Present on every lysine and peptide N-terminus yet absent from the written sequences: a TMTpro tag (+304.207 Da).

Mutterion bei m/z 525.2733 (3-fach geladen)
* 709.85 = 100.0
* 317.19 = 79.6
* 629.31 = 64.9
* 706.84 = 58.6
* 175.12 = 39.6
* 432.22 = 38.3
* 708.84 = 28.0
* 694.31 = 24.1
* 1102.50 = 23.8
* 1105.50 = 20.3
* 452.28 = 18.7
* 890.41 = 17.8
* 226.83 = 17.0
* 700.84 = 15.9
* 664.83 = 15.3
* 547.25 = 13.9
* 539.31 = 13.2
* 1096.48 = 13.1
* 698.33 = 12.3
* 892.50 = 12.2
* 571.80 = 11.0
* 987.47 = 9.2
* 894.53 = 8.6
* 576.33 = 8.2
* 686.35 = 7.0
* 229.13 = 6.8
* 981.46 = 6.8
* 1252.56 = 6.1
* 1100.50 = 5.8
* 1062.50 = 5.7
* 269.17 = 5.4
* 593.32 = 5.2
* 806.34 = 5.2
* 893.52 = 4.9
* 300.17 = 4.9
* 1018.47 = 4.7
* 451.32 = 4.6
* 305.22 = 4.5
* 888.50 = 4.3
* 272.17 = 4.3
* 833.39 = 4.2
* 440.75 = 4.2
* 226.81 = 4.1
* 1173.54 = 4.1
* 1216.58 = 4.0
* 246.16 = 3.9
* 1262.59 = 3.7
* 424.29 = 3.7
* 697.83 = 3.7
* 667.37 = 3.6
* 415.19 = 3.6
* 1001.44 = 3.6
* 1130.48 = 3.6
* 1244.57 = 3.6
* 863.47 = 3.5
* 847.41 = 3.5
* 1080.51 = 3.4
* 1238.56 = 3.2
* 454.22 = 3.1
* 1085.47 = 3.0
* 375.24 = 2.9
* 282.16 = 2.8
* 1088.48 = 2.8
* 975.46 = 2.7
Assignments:
mz,ion
175.12,y1
246.16,y2
317.19,y3
432.22,y4
547.25,y5
694.31,y6
454.22,y8^2+
452.28,b1
539.31,b2
667.37,b3
440.75,b5^2+
571.80,b7^2+
629.31,b8^2+
664.83,b9^2+
229.13,y2-NH3
300.17,y3-NH3
415.19,y4-NH3
833.39,y7-NH3
890.41,y8-NH3
1018.47,y9-NH3
1105.50,y10-NH3
863.47,b5-NH3
424.29,a1
305.22,whole tag
Best hit: FSQGRFDDAAR
Estimated confidence: 99%
Modifications: only the fixed ones; Calculated monoisotopic mass: 1572.7969 Da; Mass error: +0.7 ppm; Cleavages seen: 9 of 10; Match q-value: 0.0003; Precursor neutral mass: 1572.798 Da; Order not shown by the fragments: G4-R5

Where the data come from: The digesting enzyme was trypsin. Tandem mass spectra were obtained on Orbitrap Fusion Lumos.